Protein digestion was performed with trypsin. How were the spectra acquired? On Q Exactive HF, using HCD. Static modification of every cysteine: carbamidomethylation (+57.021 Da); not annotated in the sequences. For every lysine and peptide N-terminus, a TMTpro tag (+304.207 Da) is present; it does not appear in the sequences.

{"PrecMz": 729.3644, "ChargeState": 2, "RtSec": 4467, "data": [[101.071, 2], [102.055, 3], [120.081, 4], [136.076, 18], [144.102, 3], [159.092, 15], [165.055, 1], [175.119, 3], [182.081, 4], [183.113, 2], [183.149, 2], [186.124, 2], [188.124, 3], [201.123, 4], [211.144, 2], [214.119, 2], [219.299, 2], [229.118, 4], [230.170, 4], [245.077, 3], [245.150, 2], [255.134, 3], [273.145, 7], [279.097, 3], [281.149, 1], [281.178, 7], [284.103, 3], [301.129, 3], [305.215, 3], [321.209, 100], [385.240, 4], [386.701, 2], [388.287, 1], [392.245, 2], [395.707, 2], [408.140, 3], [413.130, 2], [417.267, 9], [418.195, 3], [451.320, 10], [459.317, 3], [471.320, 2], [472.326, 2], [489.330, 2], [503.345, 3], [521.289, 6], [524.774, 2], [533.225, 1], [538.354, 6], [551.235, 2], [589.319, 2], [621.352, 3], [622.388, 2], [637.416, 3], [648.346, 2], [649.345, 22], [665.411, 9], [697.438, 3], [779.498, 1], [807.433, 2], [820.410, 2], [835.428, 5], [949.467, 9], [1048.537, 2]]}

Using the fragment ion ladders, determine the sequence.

The precursor appears at m/z 729.3644 with charge 2+; its neutral mass is 1456.714 Da.

With a proton (1.007) as the starting point, the b ladder from the N-terminus reads:
b1 392.245: +391.238 = S with the terminal +304.21
b2 521.289: +129.044 = E
b3 649.345: +128.056 = Q
b4 835.428: +186.083 = W
b5 949.467: +114.039 = N
b6 1048.537: +99.070 = V
Going from the last b ion to the whole peptide (MH+ minus water): 391.17 = unidentified residues

Together the steps give SEQWNV<391.17>, with each open stretch written as its mass.

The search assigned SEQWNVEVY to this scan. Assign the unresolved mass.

- EVY: calculated 391.174, observed 391.17
Its calculated mass is 1456.716 Da, and the precursor gives 1456.714.

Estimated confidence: 99%
Fragment ions:
m/z 101.071: imm(Q)
m/z 102.055: imm(E)
m/z 136.076: imm(Y)
m/z 159.092: imm(W)
m/z 182.081: y1
m/z 281.149: y2
m/z 305.215: intact tag
m/z 392.245: b1
m/z 521.289: b2
m/z 621.352: a3
m/z 649.345: b3
m/z 807.433: a4
m/z 835.428: b4
m/z 949.467: b5
m/z 1048.537: b6